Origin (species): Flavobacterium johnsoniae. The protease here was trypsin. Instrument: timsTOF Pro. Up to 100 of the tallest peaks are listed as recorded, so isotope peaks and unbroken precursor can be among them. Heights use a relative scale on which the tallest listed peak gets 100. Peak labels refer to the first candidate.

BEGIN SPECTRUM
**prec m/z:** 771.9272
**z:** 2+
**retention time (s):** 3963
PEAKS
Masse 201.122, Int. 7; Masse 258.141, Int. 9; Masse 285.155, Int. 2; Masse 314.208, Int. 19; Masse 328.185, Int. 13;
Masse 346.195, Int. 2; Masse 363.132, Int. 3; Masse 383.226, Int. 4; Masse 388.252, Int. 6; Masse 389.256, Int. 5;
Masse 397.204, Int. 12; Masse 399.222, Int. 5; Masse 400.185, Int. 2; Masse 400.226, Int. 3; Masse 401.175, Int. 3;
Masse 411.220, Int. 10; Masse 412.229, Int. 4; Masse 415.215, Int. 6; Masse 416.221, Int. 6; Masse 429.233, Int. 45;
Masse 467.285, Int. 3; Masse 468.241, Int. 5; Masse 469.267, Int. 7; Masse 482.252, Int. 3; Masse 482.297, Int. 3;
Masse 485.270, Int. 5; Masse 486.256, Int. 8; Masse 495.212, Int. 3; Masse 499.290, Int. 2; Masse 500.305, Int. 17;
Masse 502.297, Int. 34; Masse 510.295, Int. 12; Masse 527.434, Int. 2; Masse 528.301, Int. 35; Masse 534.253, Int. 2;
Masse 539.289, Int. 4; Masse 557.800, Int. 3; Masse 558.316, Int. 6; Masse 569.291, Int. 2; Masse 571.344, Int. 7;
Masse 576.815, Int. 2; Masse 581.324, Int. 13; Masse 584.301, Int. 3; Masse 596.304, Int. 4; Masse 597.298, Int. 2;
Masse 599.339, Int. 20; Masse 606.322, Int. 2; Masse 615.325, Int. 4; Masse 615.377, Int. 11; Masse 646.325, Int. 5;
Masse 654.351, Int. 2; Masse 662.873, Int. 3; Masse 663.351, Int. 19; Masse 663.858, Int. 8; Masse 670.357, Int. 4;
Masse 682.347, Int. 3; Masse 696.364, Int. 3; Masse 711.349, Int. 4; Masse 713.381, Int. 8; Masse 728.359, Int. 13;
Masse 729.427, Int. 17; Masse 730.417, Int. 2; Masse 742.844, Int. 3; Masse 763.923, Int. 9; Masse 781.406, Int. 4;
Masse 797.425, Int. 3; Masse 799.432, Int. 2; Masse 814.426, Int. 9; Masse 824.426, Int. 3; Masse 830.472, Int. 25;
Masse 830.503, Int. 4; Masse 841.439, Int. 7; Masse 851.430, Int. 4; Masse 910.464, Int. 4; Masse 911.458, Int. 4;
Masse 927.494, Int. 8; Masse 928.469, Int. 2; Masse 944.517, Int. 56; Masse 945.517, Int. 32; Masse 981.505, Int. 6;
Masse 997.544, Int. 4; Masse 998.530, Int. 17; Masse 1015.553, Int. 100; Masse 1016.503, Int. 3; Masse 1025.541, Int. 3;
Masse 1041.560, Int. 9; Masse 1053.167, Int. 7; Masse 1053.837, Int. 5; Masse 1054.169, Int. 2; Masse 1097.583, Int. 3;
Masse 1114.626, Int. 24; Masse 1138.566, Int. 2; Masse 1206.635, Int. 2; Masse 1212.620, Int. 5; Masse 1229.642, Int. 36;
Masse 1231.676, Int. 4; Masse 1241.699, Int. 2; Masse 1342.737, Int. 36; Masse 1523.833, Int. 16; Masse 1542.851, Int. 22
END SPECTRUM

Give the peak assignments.
b2 (201.122) | y2-NH3 (258.141) | int(VAN) (285.155) | b3 (314.208) | int(LDV) (328.185) | y3 (388.252) | int(LDVA) (399.222) | int(DVAN) (400.185) | int(LDVA) 13C (400.226) | int(ANTN) (401.175) | b4-H2O (411.220) | b4 (429.233) | y4-NH3 (485.270) | a5 (500.305) | y4 (502.297) | b5-H2O (510.295) | b5 (528.301) | a6 (571.344) | b6-H2O (581.324) | b6 (599.339) | y11-H2O++ (606.322) | y11++ (615.325) | y5 (615.377) | y12-H2O++ (662.873) | y12-NH3++ (663.351) | y12-NH3++ 13C (663.858) | b7-NH3 (696.364) | b7 (713.381) | y6 (729.427) | b8 (814.426) | y7 (830.472) | b9-H2O (910.464) | b9-NH3 (911.458) | y8-NH3 (927.494) | b9 (928.469) | y8 (944.517) | y8 13C (945.517) | y9-H2O (997.544) | y9-NH3 (998.530) | y9 (1015.553) | b10 (1041.560) | y10-NH3 (1097.583) | y10 (1114.626) | b11-NH3 (1138.566) | y11-NH3 (1212.620) | y11 (1229.642) | y12 (1342.737) | precursor (1542.851)

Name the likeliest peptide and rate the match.
SILDVANTNINLQK (prob. 0.99)

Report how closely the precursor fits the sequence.
The error is -1.0 ppm relative to the theoretical m/z of 771.9279.

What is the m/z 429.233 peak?
m/z 429.233 is assigned as b4, that is, the first 4 residues (SILD), charge 1+.